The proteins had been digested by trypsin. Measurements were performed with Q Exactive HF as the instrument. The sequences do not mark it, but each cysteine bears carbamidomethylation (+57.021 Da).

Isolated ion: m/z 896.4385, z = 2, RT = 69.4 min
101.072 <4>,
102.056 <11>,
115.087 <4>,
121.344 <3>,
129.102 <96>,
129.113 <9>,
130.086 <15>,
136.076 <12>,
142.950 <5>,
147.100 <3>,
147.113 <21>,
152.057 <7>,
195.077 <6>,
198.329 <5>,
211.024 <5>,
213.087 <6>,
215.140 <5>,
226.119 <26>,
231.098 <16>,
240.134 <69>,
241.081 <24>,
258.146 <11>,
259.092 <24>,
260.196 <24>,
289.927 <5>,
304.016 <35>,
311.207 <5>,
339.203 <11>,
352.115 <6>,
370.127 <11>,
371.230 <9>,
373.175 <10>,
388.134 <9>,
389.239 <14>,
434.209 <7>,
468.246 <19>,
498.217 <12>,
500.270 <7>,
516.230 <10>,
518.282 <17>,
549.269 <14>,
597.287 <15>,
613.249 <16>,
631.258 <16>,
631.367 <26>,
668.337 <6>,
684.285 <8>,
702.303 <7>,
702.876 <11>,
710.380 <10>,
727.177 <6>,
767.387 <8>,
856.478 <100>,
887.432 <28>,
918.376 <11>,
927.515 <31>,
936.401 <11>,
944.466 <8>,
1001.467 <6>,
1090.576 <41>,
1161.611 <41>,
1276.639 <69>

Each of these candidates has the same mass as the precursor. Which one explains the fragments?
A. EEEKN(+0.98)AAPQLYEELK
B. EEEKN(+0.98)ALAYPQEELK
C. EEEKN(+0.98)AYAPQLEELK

C (EEEKN(+0.98)AYAPQLEELK). Matched b and y ion counts: 14 for A, 14 for B and 18 for C.

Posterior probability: 0.99
Peak annotations:
- y7, 856.478
- y1-H2O, 129.102
- int(EK-H2O), 240.134
- y11, 1276.639
- y9, 1090.576
- y10, 1161.611
- y8, 927.515
- precursor-H2O^2+, 887.432
- int(PQ), 226.119
- y5, 631.367
- b2, 259.092
- y2, 260.196
- b2-H2O, 241.081
- y1, 147.113
- int(PQLE), 468.246
- y4, 518.282
- a2, 231.098
- b5, 631.258
- b5-H2O, 613.249
- y1-NH3, 130.086
- int(PQLEE), 597.287
- y3, 389.239
- b4-H2O, 498.217
- Imm-Y, 136.076
- a1, 102.056
- b8-H2O, 918.376
- y12^2+, 702.876
- b8, 936.401
- int(PQL), 339.203
- b3-H2O, 370.127
- int(EK), 258.146
- b4, 516.230
- b3, 388.134
- y3-H2O, 371.230
- y13^2+, 767.387
- b6-H2O, 684.285
- b6, 702.303
- y4-H2O, 500.270
- Imm-Q, 101.072